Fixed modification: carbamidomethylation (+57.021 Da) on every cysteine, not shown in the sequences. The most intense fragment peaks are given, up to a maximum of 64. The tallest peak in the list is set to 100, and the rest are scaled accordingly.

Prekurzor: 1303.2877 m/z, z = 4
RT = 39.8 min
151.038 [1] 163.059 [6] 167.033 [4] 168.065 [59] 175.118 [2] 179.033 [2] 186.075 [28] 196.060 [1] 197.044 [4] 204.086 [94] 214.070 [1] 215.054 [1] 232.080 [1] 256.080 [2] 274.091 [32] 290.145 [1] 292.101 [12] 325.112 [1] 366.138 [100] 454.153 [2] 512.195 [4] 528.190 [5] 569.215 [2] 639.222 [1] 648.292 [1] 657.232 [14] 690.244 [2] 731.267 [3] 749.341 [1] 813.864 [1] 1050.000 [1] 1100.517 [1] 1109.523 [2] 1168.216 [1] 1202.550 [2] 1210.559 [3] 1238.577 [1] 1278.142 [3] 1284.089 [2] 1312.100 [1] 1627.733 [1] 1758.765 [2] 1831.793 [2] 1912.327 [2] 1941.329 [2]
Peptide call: no confident match

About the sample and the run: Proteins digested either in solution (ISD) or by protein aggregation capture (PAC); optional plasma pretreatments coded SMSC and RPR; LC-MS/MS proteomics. Enzyme: trypsin. Fragment ions were generated by HCD.